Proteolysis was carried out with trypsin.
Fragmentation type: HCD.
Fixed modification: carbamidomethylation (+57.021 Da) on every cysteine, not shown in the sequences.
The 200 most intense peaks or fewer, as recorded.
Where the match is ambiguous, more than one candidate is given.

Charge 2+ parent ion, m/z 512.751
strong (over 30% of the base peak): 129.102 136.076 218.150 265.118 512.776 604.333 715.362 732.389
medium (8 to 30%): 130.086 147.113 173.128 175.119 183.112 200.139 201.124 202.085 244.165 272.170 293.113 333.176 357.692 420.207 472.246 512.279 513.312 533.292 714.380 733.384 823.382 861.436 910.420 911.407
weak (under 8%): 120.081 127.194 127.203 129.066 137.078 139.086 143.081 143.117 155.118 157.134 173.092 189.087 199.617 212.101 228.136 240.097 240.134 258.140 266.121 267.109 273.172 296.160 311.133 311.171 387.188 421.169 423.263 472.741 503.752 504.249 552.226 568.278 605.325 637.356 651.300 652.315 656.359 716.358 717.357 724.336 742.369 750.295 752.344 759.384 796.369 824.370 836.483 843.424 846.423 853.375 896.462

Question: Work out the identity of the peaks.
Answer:
- 147.113: y1
- 218.150: y2
- 333.176: y3
- 420.207: y4
- 533.292: y5
- 604.333: y6
- 732.389: y7
- 861.436: y8
- 293.113: b2
- 421.169: b3
- 129.102: y1-H2O
- 130.086: y1-NH3
- 200.139: y2-H2O
- 201.124: y2-NH3
- 258.140: y5-H2O++
- 714.380: y7-H2O
- 715.362: y7-NH3
- 357.692: y7-H2O++
- 843.424: y8-H2O
- 265.118: a2
- 503.752: parent-H2O++
- 387.188: internal-ALSD
- 136.076: immonium Y
- 137.078: immonium Y iso1
- 266.121: a2 iso1
- 504.249: parent-H2O++ iso1

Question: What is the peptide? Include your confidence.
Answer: YEQALSDAK (confidence 99%)

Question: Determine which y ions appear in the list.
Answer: y1, y2, y3, y4, y5, y6, y7 and y8.

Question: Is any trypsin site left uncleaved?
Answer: None were missed.